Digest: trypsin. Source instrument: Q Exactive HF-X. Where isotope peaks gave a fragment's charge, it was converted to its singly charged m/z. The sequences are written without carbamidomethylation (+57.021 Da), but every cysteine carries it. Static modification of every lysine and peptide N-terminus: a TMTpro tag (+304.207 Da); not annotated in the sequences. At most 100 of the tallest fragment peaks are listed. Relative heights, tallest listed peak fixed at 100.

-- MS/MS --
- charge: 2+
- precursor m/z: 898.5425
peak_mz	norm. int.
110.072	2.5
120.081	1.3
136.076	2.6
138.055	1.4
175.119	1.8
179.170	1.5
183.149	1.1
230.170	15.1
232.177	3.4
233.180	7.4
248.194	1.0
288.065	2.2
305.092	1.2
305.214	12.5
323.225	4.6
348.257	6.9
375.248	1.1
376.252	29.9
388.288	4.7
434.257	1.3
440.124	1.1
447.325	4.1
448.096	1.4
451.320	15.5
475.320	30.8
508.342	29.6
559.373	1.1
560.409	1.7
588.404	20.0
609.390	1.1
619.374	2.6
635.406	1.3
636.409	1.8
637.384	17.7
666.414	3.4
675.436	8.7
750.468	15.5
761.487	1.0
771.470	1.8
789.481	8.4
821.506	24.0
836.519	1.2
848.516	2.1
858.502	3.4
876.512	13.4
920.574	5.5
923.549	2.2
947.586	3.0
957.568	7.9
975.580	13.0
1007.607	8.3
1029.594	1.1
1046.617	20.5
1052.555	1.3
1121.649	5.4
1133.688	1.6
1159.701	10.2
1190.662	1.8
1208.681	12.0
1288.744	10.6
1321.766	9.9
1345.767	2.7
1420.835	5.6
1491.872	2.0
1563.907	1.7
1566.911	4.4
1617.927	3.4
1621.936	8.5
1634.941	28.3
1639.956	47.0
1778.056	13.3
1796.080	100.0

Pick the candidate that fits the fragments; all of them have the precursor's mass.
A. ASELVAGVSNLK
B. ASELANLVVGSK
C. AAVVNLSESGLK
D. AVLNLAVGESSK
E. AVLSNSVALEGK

Which one? E, AVLSNSVALEGK. Matched fragment ions of the b and y series: 4 for A, 4 for B, 4 for C, 8 for D and 22 for E.

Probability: 99%
Fragment assignments: tag ion = 305.214, a1 = 348.257, b1 = 376.252, a2 = 447.325, y1 = 451.320, b2 = 475.320, y2 = 508.342, a3 = 560.409, b3 = 588.404, y3-18 = 619.374, y3 = 637.384, b4 = 675.436, y4 = 750.468, a5 = 761.487, b5-18 = 771.470, b5 = 789.481, y5 = 821.506, a6 = 848.516, b6-18 = 858.502, b6 = 876.512, y6 = 920.574, a7 = 947.586, b7-18 = 957.568, b7 = 975.580, y7 = 1007.607, b8-17 = 1029.594, b8 = 1046.617, y8 = 1121.649, b9 = 1159.701, y9-18 = 1190.662, y9 = 1208.681, b10 = 1288.744, y10 = 1321.766, b11 = 1345.767, y11 = 1420.835, prec = 1796.080